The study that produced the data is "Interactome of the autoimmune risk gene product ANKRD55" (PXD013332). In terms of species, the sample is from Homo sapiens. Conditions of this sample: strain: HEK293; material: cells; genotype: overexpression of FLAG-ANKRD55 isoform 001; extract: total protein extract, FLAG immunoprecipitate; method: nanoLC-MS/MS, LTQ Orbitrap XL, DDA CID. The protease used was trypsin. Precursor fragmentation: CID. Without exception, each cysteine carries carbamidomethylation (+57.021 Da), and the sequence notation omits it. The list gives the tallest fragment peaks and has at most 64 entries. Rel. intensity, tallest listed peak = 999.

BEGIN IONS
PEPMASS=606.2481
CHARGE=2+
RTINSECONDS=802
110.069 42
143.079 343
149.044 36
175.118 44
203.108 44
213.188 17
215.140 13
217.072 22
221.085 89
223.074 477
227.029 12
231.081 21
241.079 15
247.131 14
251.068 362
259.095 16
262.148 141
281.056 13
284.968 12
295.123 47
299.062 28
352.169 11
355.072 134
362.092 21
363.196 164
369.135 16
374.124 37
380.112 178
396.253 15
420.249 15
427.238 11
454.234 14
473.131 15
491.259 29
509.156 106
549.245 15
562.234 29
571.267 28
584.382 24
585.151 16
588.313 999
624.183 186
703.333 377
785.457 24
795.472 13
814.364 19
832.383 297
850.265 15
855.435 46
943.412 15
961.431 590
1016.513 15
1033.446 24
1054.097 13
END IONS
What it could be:
- SM[Dioxidation]EEDPQTSR	fairly high
Modified residues: dioxidation on M2 | Formula: C45H74N14O23S | Error: +3.7 ppm | Explained intensity: 75% | Bond coverage: 8 of 9 | Source protein: DNA-dependent protein kinase catalytic subunit (PRKDC, P78527) | Location: 237-246 | Observed mass: 1210.482 Da
What each peak is:
588.313 y5
961.431 y8
223.074 a2
703.333 y6
251.068 b2
832.383 y7
624.183 b5
380.112 b3
363.196 y3
262.148 y2
509.156 b4
175.118 y1
491.259 y4
814.364 y7-H2O
943.412 y8-H2O
352.169 y6^2